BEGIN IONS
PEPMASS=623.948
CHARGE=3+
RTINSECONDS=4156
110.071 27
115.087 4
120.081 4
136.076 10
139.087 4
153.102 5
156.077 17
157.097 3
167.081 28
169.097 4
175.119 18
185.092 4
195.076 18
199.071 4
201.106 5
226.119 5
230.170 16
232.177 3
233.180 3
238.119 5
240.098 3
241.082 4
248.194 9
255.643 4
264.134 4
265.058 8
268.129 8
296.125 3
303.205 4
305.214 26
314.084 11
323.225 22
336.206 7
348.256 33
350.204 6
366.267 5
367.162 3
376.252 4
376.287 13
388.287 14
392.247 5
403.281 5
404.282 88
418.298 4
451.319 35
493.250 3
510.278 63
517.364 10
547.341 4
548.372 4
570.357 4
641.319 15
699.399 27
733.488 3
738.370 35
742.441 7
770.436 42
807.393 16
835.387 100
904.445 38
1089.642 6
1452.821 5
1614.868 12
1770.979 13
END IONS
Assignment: [TMTpro]-VPS[Phospho]EAPS[Phospho]PMPTHR - 99%
Chemical formula: C68[13C]7H123N19[15N]2O28P2S
Matched intensity: 47%
Bond coverage: 5 of 12
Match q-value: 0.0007
Source protein: Sodium-dependent neutral amino acid transporter SLC6A17 (Slc6a17, P31662)
Position in protein: 680-692
Organism: Rattus norvegicus
Precursor neutral mass: 1868.822 Da
Annotation: 404.282 -> b1, 510.278 -> y4, 770.436 -> b5-H3PO4, 904.445 -> y8-H3PO4, 738.370 -> y6, 110.071 -> Imm-H, 699.399 -> b4-H3PO4, 305.214 -> intact tag, 175.119 -> y1, 807.393 -> y7-H3PO4, 641.319 -> y5, 376.287 -> a1, 265.058 -> internal PS[Phospho], 255.643 -> y4^2+, 570.357 -> b3-H3PO4, 169.097 -> internal AP, 493.250 -> y4-NH3

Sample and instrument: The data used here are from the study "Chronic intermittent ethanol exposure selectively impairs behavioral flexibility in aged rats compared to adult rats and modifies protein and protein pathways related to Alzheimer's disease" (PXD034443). Sample from Rattus norvegicus. Recorded for this sample: material: hippocampus; time: aged (70 weeks old at start); extract: phosphopeptide enrichment; tmt mix: ethanol gavage and water gavage rats; fraction: 5. Proteins were digested with trypsin. Spectrometer: Q Exactive HF.